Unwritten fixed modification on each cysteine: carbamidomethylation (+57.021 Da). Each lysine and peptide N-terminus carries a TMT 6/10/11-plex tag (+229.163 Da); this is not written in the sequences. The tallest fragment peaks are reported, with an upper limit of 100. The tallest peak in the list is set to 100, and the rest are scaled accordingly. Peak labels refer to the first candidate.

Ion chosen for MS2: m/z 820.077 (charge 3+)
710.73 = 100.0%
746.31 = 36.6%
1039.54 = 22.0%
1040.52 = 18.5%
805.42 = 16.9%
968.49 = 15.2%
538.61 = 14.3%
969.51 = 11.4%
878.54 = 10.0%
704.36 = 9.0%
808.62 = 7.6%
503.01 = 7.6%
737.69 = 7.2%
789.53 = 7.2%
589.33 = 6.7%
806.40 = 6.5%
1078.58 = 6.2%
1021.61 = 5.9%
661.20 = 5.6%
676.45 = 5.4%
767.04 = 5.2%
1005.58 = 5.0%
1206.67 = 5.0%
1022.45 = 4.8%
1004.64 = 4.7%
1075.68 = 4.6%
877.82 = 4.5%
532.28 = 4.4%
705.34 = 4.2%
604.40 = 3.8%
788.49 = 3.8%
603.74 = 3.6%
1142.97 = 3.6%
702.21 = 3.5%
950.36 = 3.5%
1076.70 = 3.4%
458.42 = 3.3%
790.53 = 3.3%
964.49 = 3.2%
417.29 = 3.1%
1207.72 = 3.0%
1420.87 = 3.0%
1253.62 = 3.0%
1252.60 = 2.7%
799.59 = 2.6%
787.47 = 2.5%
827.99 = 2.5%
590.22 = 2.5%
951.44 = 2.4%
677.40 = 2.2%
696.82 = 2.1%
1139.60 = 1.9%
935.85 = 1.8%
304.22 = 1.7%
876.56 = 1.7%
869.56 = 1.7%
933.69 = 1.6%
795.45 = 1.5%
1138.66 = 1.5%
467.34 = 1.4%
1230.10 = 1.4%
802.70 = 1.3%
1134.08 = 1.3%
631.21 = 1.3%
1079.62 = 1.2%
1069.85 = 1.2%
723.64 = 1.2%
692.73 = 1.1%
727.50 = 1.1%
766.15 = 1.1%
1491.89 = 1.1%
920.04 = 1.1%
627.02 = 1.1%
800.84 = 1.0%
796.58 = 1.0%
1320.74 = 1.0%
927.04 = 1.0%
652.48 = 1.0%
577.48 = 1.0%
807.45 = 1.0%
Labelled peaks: y3 at 417.29, y4 at 532.28, b9^2 at 538.61, y5 at 589.33, y5 isotope at 590.22, b4 at 676.45, b4 isotope at 677.40, y6 at 704.36, y6 isotope at 705.34, b12^2 at 710.73, b13^2 at 746.31, y7-18 at 787.47, y7-17 at 788.49, b5 at 789.53, b5 isotope at 790.53, y7 at 805.42, y7 isotope at 806.40, y8 at 968.49, y8 isotope at 969.51, b8 at 1004.64, y9 at 1039.54, y9 isotope at 1040.52, b9 at 1075.68, b9 isotope at 1076.70, b10 at 1206.67, b10 isotope at 1207.72, y11 at 1252.60, b11 at 1320.74
Peptide matches:
#1 PSYVLSGAAMNVAYTDGDLER [confident]
Share of listed intensity explained: 69% | Cleavages seen: 13 of 20 | Protein: Multifunctional protein CAD (CAD, P27708) | Neutral mass: 2457.209 Da | Order not fixed by the main ion series: P1-V4, S6-A8, L19-R21

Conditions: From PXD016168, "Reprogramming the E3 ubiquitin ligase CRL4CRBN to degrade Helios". The material is from Homo sapiens. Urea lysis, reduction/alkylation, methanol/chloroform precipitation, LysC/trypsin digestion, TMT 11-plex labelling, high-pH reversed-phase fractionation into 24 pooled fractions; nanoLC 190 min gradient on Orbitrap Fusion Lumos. Conditions of this sample: run type: fraction series; strain: Jurkat; material: cells; health: T-cell acute lymphoblastic leukemia cell line; time: 4 hours; tmt channels: vehicle (DMSO) x3, ALV1 1 µM, ALV2 1 µM; fraction: 15. The proteins were cleaved with trypsin. Instrument used: Orbitrap Fusion Lumos. Fragmentation used: CID. Fragment tolerance: 0.5 m/z.